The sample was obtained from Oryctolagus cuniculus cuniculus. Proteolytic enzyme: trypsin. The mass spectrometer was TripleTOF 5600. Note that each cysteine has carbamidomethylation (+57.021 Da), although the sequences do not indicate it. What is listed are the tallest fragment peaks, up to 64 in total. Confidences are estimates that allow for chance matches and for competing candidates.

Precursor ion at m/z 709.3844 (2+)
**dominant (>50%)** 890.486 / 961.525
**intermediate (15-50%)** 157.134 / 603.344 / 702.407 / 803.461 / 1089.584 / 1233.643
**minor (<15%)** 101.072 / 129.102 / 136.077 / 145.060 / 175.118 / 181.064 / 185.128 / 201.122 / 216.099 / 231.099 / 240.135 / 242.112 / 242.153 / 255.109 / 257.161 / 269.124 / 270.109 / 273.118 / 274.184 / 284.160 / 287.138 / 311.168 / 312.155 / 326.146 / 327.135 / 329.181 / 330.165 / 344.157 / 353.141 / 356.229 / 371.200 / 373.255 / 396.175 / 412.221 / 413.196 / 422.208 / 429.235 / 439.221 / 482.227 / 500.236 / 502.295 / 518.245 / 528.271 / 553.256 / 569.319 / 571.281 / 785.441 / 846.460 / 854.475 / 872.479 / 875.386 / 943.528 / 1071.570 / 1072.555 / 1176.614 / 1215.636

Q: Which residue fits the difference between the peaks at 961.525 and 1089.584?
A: Difference 128.059, in line with glutamine (Q) (residue mass 128.059).

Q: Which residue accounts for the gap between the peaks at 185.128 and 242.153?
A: The residue mass of glycine (G) is 57.021, which matches the gap of 57.025.

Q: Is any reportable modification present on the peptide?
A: No, none.

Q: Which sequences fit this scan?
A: ALGSQASTVTEVVR 0.99

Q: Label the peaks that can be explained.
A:
145.060: int(GS)
157.134: a2
175.118: y1
185.128: b2
201.122: int(TV)
216.099: int(SQ)
242.153: b3
255.109: int(GSQ-H2O)
257.161: y2-NH3
273.118: int(GSQ)
274.184: y2
311.168: b4-H2O
312.155: int(VTE-H2O)
329.181: b4
330.165: int(VTE)
344.157: int(GSQA)
356.229: y3-NH3
373.255: y3
429.235: int(VTEV)
439.221: b5-H2O
502.295: y4
528.271: b6
603.344: y5
702.407: y6
785.441: y7-H2O
803.461: y7
872.479: y8-H2O
890.486: y8
943.528: y9-H2O
961.525: y9
1071.570: y10-H2O
1072.555: y10-NH3
1089.584: y10
1176.614: y11
1215.636: y12-H2O
1233.643: y12

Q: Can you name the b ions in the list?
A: b2, b3, b4 and b6.